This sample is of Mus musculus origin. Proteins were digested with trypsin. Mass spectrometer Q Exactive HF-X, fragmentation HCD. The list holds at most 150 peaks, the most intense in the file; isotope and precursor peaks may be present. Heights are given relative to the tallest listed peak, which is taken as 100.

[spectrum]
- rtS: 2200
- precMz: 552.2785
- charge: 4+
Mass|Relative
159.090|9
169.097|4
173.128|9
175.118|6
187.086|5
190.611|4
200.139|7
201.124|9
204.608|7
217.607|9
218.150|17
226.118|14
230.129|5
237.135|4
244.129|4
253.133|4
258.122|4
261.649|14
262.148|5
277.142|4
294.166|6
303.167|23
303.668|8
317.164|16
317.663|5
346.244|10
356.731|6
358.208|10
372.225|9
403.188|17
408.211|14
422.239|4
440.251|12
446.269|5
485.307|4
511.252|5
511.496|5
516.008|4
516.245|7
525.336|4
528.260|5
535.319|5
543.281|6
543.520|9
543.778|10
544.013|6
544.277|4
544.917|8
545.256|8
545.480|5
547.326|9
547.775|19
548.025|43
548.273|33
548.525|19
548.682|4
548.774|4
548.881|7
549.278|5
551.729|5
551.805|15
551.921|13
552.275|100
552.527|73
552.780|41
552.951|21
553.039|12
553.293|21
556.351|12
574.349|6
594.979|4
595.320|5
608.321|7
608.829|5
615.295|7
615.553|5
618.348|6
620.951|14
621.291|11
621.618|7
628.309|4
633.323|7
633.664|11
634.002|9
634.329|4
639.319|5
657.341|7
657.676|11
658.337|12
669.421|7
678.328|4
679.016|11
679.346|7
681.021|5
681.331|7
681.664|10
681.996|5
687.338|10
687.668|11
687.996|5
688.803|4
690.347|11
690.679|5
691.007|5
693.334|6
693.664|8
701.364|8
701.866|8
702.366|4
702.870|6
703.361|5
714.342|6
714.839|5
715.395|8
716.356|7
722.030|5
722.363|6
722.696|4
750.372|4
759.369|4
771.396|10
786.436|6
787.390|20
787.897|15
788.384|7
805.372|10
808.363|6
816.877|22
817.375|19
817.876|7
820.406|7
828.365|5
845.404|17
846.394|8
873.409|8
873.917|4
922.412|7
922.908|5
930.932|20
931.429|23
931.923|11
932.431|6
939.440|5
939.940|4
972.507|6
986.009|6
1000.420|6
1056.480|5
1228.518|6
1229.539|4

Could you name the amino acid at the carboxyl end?
That is lysine (K).

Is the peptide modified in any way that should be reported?
The answer is no.

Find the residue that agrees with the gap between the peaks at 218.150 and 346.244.
The residue mass of lysine (K) is 128.095, which matches the gap of 128.094.

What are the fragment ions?
m/z 218.150: y2 +AK
m/z 346.244: y3 +K
m/z 574.349: y5 +LD
m/z 972.507: y8 +PWD
m/z 608.321: y10^2+ +SR
m/z 701.364: y11^2+ +W
m/z 787.390: y13^2+ +GD
m/z 294.166: b2 +HR
m/z 408.211: b3 +N
m/z 204.608: b3^2+
m/z 253.133: b4^2+ +P
m/z 633.323: b5 +Q
m/z 317.164: b5^2+
m/z 690.347: b6 +G
m/z 805.372: b7 +D
m/z 403.188: b7^2+
m/z 759.369: b12^2+
m/z 816.877: b13^2+ +D
m/z 544.917: b13^3+
m/z 873.409: b14^2+ +L
m/z 930.932: b15^2+ +D
m/z 620.951: b15^3+
m/z 687.338: b17^3+ +KA
m/z 200.139: y2-H2O
m/z 201.124: y2-NH3
m/z 556.351: y5-H2O
m/z 750.372: y12-NH3^2+
m/z 277.142: b2-NH3
m/z 244.129: b4-H2O^2+
m/z 808.363: b13-NH3^2+
m/z 922.412: b15-NH3^2+
m/z 547.775: parent-H2O^4+
m/z 548.025: parent-NH3^4+
m/z 552.275: parent^4+
m/z 226.118: internal PQ
m/z 159.090: Imm-W
m/z 317.663: b5^2+ isotope
m/z 545.256: b13^3+ isotope
m/z 548.273: parent-NH3^4+ isotope
m/z 548.525: parent-NH3^4+ 2nd isotope
m/z 548.774: parent-NH3^4+ 3rd isotope
m/z 552.527: parent^4+ isotope
m/z 552.780: parent^4+ 2nd isotope
m/z 621.291: b15^3+ isotope
m/z 634.329: b5 isotope
m/z 687.668: b17^3+ isotope
m/z 687.996: b17^3+ 2nd isotope
m/z 701.866: y11^2+ isotope
m/z 702.366: y11^2+ 2nd isotope
m/z 702.870: y11^2+ 3rd isotope
m/z 787.897: y13^2+ isotope
m/z 817.375: b13^2+ isotope
m/z 817.876: b13^2+ 2nd isotope
m/z 873.917: b14^2+ isotope
m/z 922.908: b15-NH3^2+ isotope
m/z 931.429: b15^2+ isotope
m/z 931.923: b15^2+ 2nd isotope
m/z 932.431: b15^2+ 3rd isotope

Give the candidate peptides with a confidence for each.
HRNPQGDWSRPWDLDKAK, 0.99

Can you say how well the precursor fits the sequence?
The m/z calculates to 552.2780, so the error is +1.0 ppm.

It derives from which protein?
Coiled-coil domain-containing protein 9B (Ccdc9b, A3KGF9), residues 266 to 283.